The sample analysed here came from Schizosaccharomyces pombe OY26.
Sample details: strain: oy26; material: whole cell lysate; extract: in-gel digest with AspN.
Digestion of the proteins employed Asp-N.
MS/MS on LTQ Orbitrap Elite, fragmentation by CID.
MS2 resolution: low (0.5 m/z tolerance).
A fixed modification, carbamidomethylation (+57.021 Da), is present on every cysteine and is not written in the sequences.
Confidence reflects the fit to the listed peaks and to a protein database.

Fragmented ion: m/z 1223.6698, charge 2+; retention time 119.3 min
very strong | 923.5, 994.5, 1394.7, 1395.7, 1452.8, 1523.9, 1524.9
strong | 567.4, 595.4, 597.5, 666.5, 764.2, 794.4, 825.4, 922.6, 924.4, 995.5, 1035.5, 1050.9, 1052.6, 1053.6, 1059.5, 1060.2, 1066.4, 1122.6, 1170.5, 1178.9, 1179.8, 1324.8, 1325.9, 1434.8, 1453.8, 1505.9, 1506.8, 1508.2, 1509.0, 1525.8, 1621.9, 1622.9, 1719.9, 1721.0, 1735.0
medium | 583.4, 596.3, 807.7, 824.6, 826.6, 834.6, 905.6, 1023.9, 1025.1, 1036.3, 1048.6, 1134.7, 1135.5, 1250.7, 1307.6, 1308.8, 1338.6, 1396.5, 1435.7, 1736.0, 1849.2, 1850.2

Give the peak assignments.
y12	923.5
y13	994.5
y15	1122.6
y17	1250.7
y19	1394.7
y21	1621.9
y22	1735.0
b7	825.4
b9	1052.6
b13	1324.8
b15	1452.8
b16	1523.9
b18	1719.9
y12-18	905.6
b7-18	807.7
b8-17	922.6
b9-17	1035.5
b13-17	1307.6
b15-18	1434.8
b16-18	1505.9
b16-17	1506.8
y12+i	924.4
y13+i	995.5
b9-17+i	1036.3
b9+i	1053.6
b13-17+i	1308.8
b13+i	1325.9
y19+i	1395.7
b15+i	1453.8
b16+i	1524.9
y21+i	1622.9
b18+i	1721.0
y22+i	1736.0

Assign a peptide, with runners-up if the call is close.
1. DLKELLLNIGSGAGAAPVAGGAAAPAAA | 0.99

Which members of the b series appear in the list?
b7, b9, b13, b15, b16 and b18.

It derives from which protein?
Large ribosomal subunit protein P1A (rpp101, P17476), residues 54 to 81.